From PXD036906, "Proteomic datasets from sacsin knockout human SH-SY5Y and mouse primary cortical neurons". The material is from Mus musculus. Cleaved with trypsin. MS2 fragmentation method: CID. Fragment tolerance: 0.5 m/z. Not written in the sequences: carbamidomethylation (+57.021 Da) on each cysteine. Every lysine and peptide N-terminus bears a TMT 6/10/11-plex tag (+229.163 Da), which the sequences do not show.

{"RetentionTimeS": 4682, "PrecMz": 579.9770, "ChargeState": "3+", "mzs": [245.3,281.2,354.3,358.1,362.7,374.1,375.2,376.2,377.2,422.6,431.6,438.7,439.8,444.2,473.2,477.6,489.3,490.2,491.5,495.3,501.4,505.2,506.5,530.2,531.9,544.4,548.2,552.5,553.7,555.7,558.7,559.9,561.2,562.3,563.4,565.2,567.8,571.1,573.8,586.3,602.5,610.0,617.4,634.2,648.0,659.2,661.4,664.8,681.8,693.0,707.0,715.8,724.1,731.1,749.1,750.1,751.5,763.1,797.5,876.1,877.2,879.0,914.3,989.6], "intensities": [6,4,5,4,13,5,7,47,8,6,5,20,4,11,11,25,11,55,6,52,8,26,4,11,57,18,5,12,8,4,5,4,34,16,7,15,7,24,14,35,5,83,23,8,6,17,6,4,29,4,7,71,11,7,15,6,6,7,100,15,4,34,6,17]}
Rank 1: ELCMLLDEEK
Probability: 99%
Elemental formula: C69[13C]8H130N14[15N]2O24S2; Calculated mass: 1736.9094 Da; Mass error: -0.2 ppm; Explained intensity: 26%; Bonds covered: 6 of 9; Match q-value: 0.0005; Measured neutral mass: 1736.909 Da; Order not shown by the fragments: E1-M4
Fragment annotation: 376.2 = y1; 505.2 = y2; 634.2 = y3; 749.1 = y4; 431.6 = y5 2+; 763.1 = b4; 876.1 = b5; 438.7 = b5 2+; 989.6 = b6; 495.3 = b6 2+; 552.5 = b7 2+; 617.4 = b8 2+; 444.2 = a2; 573.8 = prec-H2O 3+; 377.2 = y1 isotope; 750.1 = y4 isotope; 877.2 = b5 isotope